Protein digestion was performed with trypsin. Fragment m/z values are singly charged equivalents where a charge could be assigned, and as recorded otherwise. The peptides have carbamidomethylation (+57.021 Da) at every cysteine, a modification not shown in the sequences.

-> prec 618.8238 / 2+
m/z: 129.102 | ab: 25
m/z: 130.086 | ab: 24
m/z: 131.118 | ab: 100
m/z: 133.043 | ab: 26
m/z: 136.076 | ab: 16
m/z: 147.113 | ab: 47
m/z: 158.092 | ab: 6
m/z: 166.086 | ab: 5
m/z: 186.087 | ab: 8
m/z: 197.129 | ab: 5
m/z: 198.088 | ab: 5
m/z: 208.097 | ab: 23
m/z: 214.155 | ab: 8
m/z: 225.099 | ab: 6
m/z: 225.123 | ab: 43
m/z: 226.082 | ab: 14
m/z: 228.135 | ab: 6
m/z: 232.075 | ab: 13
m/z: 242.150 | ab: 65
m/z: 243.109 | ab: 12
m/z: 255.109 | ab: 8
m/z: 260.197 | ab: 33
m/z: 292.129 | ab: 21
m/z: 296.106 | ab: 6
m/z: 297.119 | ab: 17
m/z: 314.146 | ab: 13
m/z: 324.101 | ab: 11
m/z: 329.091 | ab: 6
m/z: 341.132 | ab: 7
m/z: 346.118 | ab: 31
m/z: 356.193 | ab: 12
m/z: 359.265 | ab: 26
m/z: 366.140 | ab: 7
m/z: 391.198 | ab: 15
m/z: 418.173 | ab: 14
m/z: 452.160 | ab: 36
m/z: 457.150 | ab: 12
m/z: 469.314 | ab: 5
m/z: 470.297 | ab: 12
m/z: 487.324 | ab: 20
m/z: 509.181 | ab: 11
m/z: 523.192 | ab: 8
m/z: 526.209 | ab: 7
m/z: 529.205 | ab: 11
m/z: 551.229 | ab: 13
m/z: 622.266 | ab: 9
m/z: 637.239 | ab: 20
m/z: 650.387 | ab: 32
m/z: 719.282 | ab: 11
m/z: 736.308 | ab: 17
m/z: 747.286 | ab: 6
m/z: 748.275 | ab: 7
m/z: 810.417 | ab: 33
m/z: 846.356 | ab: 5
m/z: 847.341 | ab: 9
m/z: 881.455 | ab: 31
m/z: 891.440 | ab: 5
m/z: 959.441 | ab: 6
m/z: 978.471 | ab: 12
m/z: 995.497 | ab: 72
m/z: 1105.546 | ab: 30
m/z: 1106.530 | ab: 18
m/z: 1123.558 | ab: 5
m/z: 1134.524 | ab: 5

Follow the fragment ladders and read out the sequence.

Converting the precursor at m/z 618.8238 (2+) to neutral mass gives 1235.633 Da.

y ladder as read from the C-terminus, with water plus a proton (19.018) as the base:
y1 147.113: +128.095 = K
y2 260.197: +113.084 = L/I
y3 359.265: +99.068 = V
y4 487.324: +128.059 = Q
y5 650.387: +163.063 = Y
y6 810.417: +160.030 = C(+57.02)
y7 881.455: +71.038 = A
y8 995.497: +114.042 = N
y9 1123.558: +128.061 = Q
MH+ - last y ion: 113.08 = L/I

b series, N-terminal residue first, counted from a proton (1.007):
b2 242.150: +241.143 = maybe L/I + Q; order not shown
b3 356.193: +114.043 = N

Assigned peptide IQNACYQVLK, theoretical mass 1235.633 Da. Caveat: nothing in these steps tells L from I.

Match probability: 99%
Assigned peaks: 995.497 -> y8, 242.150 -> b2, 147.113 -> y1, 225.123 -> b2-NH3, 452.160 -> internal-CYQ, 810.417 -> y6, 260.197 -> y2, 650.387 -> y5, 881.455 -> y7, 346.118 -> internal-NAC, 359.265 -> y3, 133.043 -> imm(C(cam)), 129.102 -> y1-H2O, 130.086 -> y1-NH3, 292.129 -> internal-YQ, 487.324 -> y4, 1106.530 -> y9-NH3, 136.076 -> imm(Y), 391.198 -> internal-YQV, 232.075 -> internal-AC, 314.146 -> internal-QNA, 551.229 -> internal-CYQV, 356.193 -> b3, 243.109 -> internal-QN, 978.471 -> y8-NH3, 470.297 -> y4-NH3, 509.181 -> internal-NACY, 324.101 -> internal-CY, 186.087 -> internal-NA, 214.155 -> a2, 296.106 -> internal-CY-CO, 228.135 -> internal-QV, 959.441 -> b8-H2O, 158.092 -> internal-NA-CO, 1123.558 -> y9, 469.314 -> y4-H2O